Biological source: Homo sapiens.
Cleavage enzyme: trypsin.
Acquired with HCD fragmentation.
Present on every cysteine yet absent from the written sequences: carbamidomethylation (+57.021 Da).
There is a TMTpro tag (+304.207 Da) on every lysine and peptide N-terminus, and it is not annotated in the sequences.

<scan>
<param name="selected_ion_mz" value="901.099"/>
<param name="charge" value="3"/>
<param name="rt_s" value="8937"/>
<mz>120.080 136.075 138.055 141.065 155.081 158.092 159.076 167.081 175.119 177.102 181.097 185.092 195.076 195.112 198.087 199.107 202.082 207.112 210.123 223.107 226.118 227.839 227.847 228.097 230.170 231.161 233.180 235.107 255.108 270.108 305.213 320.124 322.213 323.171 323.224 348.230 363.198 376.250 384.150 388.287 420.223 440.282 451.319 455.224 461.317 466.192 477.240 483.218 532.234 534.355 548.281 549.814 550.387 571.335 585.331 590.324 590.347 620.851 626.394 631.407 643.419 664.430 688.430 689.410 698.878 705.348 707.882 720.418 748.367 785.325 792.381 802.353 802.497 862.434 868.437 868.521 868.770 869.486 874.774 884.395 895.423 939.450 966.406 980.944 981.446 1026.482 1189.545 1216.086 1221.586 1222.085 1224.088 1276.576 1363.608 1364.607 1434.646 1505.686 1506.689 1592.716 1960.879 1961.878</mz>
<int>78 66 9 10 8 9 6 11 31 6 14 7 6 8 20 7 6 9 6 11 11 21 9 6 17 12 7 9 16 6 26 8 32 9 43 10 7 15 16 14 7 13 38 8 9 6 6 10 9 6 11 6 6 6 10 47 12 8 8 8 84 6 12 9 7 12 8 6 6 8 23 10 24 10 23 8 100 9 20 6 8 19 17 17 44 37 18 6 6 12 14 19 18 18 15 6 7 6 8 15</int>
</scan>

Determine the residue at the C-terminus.
Arginine, symbol R.

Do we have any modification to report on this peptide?
Yes. The peptide carries the following: phosphorylation on S3.

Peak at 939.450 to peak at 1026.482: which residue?
The step is 87.032; serine (S) has residue mass 87.032 and matches it.

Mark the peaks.
- 120.080: Imm-F
- 136.075: Imm-Y
- 141.065: internal SA-H2O
- 158.092: y1-NH3
- 159.076: internal SA
- 167.081: internal PS-H2O
- 175.119: y1
- 185.092: internal PS
- 195.112: internal PP
- 202.082: internal NS
- 207.112: internal SF-CO
- 231.161: b1^2
- 235.107: internal SF
- 305.213: whole tag
- 322.213: b3-H3PO4^2
- 363.198: y3
- 461.317: b1
- 477.240: y4
- 549.814: b8-H3PO4^2
- 585.331: b9-H3PO4^2
- 590.324: y5
- 620.851: b10-H3PO4^2
- 643.419: b3-H3PO4
- 705.348: y6
- 707.882: b12-H3PO4^2
- 792.381: y7
- 868.437: precursor-H3PO4^3
- 895.423: precursor-NH3^3
- 939.450: y8
- 980.944: y19^2
- 1026.482: y9
- 1189.545: y10
- 1276.576: y11
- 1363.608: y12
- 1364.607: y12 iso1
- 1434.646: y13
- 1505.686: y14
- 1506.689: y14 iso1
- 1592.716: y15
- 1960.879: y19
- 1961.878: y19 iso1

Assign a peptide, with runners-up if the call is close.
RLS[Phospho]PPSSSAASSYSFSDLNSTR
Probability: 0.99

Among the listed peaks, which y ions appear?
y1, y3, y4, y5, y6, y7, y8, y9, y10, y11, y12, y13, y14, y15 and y19.

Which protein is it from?
Emerin (EMD, P50402), residues 47 to 68.

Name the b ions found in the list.
b1.

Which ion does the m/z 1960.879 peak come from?
m/z: 1960.879 | Ion: y19 | Description: the last 19 residues (PPSSSAASSYSFSDLNSTR), charge 1+